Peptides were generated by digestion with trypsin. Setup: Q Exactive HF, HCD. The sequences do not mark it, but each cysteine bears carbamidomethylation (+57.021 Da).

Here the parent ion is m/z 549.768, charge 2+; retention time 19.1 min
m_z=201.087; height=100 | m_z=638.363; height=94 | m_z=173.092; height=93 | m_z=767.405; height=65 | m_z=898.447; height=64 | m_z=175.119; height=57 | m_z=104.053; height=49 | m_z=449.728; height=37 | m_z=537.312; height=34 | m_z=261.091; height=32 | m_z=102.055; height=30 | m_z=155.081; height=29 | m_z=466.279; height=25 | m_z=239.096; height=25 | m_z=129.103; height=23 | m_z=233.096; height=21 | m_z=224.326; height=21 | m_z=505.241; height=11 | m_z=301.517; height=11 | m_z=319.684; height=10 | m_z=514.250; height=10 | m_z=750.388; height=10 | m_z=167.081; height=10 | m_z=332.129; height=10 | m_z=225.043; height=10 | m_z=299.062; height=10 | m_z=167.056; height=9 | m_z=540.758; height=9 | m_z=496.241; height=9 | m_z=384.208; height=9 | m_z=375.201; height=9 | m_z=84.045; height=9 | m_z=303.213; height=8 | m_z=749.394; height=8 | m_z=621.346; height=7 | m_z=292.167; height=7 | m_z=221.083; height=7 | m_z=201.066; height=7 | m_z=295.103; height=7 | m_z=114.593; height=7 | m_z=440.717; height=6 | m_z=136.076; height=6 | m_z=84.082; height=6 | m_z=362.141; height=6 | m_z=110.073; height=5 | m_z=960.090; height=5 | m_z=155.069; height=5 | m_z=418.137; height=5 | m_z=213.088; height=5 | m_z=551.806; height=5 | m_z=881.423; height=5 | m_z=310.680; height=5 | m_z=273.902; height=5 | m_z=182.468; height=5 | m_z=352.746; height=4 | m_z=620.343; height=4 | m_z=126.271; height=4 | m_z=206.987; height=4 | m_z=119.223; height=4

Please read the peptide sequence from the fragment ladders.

Taking the precursor at m/z 549.768 with its charge of 2+, we get a neutral mass of 1097.521 Da.

y series, C-terminal residue first, counted from water plus a proton (19.018):
y1 175.119: +156.101 = R
y2 303.213: +128.094 = K
y3 466.279: +163.066 = Y
y4 537.312: +71.033 = A
y5 638.363: +101.051 = T
y6 767.405: +129.042 = E
y7 898.447: +131.042 = M
Spacing between the final y ion and MH+: 200.08 = possibly A + E

b-ion series, N-terminus onward, starting at 1.007 (a proton):
b2 201.087: +200.080 = possibly A + E
b3 332.129: +131.042 = M

Reading, N- to C-terminus: {200.080}METAYKR (unresolved stretches are given as masses).

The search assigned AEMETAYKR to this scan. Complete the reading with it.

200.080 Da is AE, whose residues add up to 200.080.
Whole peptide: calculated 1097.518 Da, measured 1097.521.

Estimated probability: 99%
Marked peaks: {"b2": 201.09, "y5": 638.36, "a2": 173.09, "y6": 767.41, "y7": 898.45, "y1": 175.12, "imm. M": 104.05, "y7^2+": 449.73, "y4": 537.31, "int EM": 261.09, "imm. E": 102.06, "y3": 466.28, "int EM-CO": 233.10, "y8-H2O^2+": 505.24, "y5^2+": 319.68, "y8^2+": 514.25, "y6-NH3": 750.39, "b3": 332.13, "precursor-H2O^2+": 540.76, "y6^2+": 384.21, "y6-H2O^2+": 375.20, "imm. E-H2O": 84.05, "y2": 303.21, "y6-H2O": 749.39, "y5-NH3": 621.35, "int YK": 292.17, "y7-H2O^2+": 440.72, "imm. Y": 136.08, "imm. K-NH3": 84.08, "int MET": 362.14, "y7-NH3": 881.42, "y5-H2O^2+": 310.68}